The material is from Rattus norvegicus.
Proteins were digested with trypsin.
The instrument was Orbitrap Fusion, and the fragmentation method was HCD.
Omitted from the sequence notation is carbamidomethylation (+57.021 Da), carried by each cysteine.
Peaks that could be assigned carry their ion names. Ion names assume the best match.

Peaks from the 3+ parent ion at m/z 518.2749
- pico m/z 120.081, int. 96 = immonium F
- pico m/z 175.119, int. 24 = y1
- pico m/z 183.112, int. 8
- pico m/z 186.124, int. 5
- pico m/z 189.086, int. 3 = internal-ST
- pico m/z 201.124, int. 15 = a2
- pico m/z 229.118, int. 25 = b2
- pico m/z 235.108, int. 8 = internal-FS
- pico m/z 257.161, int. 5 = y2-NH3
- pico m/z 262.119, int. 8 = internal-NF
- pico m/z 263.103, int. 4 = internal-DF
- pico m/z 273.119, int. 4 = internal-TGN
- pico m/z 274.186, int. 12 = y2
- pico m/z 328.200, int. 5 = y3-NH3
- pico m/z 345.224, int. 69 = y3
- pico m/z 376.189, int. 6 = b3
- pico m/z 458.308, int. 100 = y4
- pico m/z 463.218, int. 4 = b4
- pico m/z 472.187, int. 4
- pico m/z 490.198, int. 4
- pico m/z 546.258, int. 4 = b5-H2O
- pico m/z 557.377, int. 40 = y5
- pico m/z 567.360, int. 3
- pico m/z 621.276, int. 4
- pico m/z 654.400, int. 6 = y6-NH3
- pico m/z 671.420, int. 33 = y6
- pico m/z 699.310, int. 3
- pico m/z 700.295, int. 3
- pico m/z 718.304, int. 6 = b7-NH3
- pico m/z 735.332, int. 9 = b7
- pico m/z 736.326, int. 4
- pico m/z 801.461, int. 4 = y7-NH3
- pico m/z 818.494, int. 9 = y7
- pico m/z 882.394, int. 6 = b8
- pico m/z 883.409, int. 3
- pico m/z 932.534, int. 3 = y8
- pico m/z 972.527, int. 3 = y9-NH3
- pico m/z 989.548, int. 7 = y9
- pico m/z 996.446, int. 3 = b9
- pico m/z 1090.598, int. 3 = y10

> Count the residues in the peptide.
Its length is 14 residues.

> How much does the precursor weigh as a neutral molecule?
It is 1551.803 Da, since (m/z − 1.00728) × 3 gives that value.

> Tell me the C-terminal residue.
Arginine, written R.

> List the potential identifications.
  LDFSTGNFNVLAVR	firm